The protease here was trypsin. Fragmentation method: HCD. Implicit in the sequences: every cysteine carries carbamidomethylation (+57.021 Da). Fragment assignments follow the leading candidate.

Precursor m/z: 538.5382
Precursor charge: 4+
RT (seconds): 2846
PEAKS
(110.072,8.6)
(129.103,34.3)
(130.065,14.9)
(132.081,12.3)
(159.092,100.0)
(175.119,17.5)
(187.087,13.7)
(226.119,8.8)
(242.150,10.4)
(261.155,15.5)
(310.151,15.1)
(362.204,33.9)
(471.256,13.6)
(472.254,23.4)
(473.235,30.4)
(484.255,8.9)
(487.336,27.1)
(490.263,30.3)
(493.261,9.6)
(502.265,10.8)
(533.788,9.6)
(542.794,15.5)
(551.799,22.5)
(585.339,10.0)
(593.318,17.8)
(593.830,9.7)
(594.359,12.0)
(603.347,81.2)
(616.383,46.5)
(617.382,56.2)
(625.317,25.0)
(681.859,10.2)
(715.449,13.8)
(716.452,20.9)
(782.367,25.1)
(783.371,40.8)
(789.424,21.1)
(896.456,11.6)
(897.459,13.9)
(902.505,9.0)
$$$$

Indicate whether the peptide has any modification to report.
Yes. On the peptide: oxidation on M11.

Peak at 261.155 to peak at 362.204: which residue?
Taking the difference yields 101.049, in agreement with threonine (T), residue mass 101.048.

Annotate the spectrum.
- y2 +NK, 261.155
- y3 +T, 362.204
- y4 +Q, 490.263
- y5 +L, 603.347
- y6 +W, 789.424
- y7 +L, 902.505
- b3 +TAH, 310.151
- b9^2+, 502.265
- b10^2+ +V, 551.799
- b11^2+ +M[Oxidation], 625.317
- b12^2+ +L, 681.859
- y1-H2O, 129.103
- y4-H2O, 472.254
- y4-NH3, 473.235
- y5-H2O, 585.339
- b9-H2O^2+, 493.261
- b10-H2O^2+, 542.794
- int. LQ, 242.150
- imm. H, 110.072
- imm. W, 159.092

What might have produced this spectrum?
* TAHYKLTSTVM[Oxidation]LWLQTNK | 0.99